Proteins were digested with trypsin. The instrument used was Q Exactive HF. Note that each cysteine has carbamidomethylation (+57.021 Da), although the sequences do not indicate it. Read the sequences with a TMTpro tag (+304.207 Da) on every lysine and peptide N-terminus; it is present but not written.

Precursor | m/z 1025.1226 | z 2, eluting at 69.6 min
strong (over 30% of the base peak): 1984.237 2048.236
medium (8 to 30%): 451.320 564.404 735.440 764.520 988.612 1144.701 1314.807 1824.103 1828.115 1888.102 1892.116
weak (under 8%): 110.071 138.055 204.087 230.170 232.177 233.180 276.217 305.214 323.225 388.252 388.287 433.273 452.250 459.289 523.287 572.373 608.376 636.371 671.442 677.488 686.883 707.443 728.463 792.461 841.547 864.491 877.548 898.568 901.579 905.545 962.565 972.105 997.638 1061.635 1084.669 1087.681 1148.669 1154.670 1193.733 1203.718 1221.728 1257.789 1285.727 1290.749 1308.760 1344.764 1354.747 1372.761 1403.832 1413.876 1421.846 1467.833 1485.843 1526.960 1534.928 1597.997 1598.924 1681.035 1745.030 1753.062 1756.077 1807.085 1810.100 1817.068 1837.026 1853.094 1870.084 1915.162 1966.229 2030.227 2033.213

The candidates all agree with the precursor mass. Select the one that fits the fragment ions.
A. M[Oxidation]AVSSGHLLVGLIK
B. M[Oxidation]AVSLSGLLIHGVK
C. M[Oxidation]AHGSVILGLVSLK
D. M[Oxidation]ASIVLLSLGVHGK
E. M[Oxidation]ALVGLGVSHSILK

Choice E (M[Oxidation]ALVGLGVSHSILK).

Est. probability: 99%
Ion assignments: H immonium at 110.07, intact tag at 305.21, y1 at 451.32, b1 at 452.25, b2-CH4SO at 459.29, b2 at 523.29, y2 at 564.40, b3-CH4SO at 572.37, a3 at 608.38, b3 at 636.37, b4-CH4SO at 671.44, y3 at 677.49, b11++ at 686.88, y11++ at 707.44, b5-CH4SO at 728.46, b4 at 735.44, y4 at 764.52, b5 at 792.46, b6-CH4SO at 841.55, a6 at 877.55, b7-CH4SO at 898.57, y5 at 901.58, b6 at 905.55, b7 at 962.57, y6 at 988.61, b8-CH4SO at 997.64, b8 at 1061.64, b9-CH4SO at 1084.67, y7 at 1087.68, y8 at 1144.70, b9 at 1148.67, b10-CH4SO at 1221.73, y9 at 1257.79, b10 at 1285.73, b11-CH4SO at 1308.76, y10 at 1314.81, a11 at 1344.76, b11-H2O at 1354.75, b11 at 1372.76, y11 at 1413.88, b12-CH4SO at 1421.85, b12-H2O at 1467.83, b12 at 1485.84, y12 at 1526.96, b13-CH4SO at 1534.93, y13 at 1598.00, b13 at 1598.92